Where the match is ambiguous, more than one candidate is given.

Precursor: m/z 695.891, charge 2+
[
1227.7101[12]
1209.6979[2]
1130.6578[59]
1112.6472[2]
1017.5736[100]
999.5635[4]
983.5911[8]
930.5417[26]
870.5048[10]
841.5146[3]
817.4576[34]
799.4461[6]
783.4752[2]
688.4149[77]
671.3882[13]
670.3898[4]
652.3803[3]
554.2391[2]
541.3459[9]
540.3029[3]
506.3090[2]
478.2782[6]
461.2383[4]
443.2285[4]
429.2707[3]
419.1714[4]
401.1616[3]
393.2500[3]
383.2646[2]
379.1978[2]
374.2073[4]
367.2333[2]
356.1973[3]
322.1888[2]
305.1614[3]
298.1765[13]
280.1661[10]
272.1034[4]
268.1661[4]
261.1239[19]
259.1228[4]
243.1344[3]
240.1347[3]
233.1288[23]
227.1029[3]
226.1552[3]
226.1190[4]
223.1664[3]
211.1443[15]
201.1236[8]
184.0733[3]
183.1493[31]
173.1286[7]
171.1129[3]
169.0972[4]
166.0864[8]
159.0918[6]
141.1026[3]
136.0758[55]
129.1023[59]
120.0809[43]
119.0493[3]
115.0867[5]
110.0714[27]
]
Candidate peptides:
* YPLSIEPIGVRF: very high
Mods: none | Intensity explained: 76% | Cleavages seen: 9 of 11 | Protein: Ceruloplasmin (CP, P00450) | Position in protein: 471-482 | Precursor neutral mass: 1389.767 Da | Order not shown by the fragments: P7-I8, G9-V10
Peak labels: 1017.57 -> y9+, 688.41 -> y6+, 1130.66 -> y10+, 136.08 -> immonium Y, 120.08 -> immonium F, 817.46 -> y7+, 183.15 -> int PL-CO, 930.54 -> y8+, 233.13 -> a2+, 261.12 -> b2+, 211.14 -> int PL, 298.18 -> int PLS, 671.39 -> y6-NH3+, 1227.71 -> y11+, 280.17 -> int PLS-H2O, 201.12 -> int LS, 166.09 -> y1+, 173.13 -> int LS-CO, 799.45 -> y7-H2O+, 478.28 -> y4+, 443.23 -> b4-H2O+, 999.56 -> y9-H2O+, 461.24 -> b4+, 268.17 -> int PIG, 374.21 -> b3+, 305.16 -> y2-NH3+, 540.30 -> int PLSIE, 356.20 -> b3-H2O+, 171.11 -> int IG, 227.10 -> int EP, 243.13 -> int IE, 1112.65 -> y10-H2O+, 1209.70 -> y11-H2O+, 322.19 -> y2+, 367.23 -> int PIGV

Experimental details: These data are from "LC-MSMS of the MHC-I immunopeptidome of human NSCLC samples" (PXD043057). This sample is of Homo sapiens origin. Experimental condition: material: lung tumor tissue; clinical group: non-small cell lung carcinoma; extract: MHC class I immunoprecipitation (W6/32), eluted peptides. A protease was not used on the sample before the peptides were measured. The experiment used orbitrap as its mass spectrometer.